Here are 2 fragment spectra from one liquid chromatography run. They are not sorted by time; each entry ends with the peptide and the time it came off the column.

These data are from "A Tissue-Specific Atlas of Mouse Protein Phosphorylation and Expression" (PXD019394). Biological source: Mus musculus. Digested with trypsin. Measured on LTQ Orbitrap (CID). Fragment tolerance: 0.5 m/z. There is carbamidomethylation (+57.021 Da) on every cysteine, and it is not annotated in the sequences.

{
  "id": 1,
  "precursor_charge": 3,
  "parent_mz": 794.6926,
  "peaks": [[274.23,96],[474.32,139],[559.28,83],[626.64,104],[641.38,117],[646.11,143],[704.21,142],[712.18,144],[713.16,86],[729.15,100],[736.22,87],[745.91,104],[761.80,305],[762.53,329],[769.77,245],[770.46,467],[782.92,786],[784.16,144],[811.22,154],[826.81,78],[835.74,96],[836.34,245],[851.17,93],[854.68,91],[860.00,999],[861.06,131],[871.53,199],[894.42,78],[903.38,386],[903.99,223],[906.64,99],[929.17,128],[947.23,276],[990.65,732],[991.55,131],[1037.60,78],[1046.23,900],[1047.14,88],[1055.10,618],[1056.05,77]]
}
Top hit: SWESSSPVDRPELEAAS(ph)PTTR
Estimated confidence: almost certain
Explained peaks: b2+ = 274.23, y4+ = 474.32, b5-H2O+ = 559.28, y11++ = 626.64, y5+ = 641.38, b6-H2O+ = 646.11, y12++ = 704.21, y6+ = 712.18, y6+ iso1 = 713.16, b13++ = 736.22, y14++ or y15-H3PO4++ = 811.22, b15-H2O++ = 826.81, b15++ = 836.34, y16-H3PO4++ = 854.68, y15++ = 860.00, b16++ = 871.53, y16++ = 903.38, y18++ = 990.65, y19++ = 1055.10
RT: 39.7 min

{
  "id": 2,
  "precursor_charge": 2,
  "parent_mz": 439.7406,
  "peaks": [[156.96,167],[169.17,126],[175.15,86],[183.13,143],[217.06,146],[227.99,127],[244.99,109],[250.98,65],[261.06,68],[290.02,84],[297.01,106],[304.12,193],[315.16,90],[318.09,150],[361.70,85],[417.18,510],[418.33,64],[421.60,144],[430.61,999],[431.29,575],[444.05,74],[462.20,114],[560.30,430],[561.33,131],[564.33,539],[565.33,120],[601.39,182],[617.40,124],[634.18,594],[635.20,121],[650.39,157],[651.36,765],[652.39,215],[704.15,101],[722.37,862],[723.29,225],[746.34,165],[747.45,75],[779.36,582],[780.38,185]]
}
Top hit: IFGLEGSR
Estimated confidence: highly likely
Explained peaks: y1+ = 175.15, b2+ = 261.06, b3+ = 318.09, precursor-H2O++ = 430.61, b5+ = 560.30, y5+ = 561.33, b6+ = 617.40
RT: 37.3 min